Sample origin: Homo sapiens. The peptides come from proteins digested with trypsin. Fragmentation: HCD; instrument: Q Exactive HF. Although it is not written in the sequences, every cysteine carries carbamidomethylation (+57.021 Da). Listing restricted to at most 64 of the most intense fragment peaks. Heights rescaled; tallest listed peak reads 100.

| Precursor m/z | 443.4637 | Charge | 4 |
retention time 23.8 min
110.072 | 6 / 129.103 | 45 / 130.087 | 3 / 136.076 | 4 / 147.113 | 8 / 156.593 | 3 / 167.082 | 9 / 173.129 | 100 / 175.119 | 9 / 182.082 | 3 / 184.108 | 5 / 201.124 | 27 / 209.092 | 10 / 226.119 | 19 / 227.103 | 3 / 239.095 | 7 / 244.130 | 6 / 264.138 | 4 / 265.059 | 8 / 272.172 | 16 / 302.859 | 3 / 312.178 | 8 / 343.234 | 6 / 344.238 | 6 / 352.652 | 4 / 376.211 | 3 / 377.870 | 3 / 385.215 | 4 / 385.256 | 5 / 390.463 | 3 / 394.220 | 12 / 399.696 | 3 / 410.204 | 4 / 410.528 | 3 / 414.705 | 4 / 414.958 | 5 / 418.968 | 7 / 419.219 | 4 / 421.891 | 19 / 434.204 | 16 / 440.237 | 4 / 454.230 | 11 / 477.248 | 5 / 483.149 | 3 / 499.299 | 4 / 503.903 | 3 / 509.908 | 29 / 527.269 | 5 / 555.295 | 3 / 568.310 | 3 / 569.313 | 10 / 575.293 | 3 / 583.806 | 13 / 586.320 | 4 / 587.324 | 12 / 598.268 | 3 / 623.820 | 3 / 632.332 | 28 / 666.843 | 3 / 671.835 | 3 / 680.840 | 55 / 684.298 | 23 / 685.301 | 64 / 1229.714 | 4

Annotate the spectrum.
110.072 -> imm(H), 156.593 -> y2^2+, 175.119 -> y1, 226.119 -> b2-H2O, 227.103 -> b2-NH3, 244.130 -> b2, 264.138 -> y4^2+, 312.178 -> y2, 410.204 -> b4-H3PO4, 414.705 -> y14^4+, 414.958 -> y14^4+ isotope, 418.968 -> p-H3PO4^4+, 419.219 -> p-H3PO4^4+ isotope, 421.891 -> y11^3+, 440.237 -> y3, 509.908 -> y13^3+, 527.269 -> y4, 555.295 -> y9^2+, 575.293 -> y10-NH3^2+, 583.806 -> y10^2+, 623.820 -> y11-NH3^2+, 632.332 -> y11^2+, 666.843 -> y12-H3PO4^2+

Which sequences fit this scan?
DKPS(+79.97)PGERPSLSQHR, probability 98%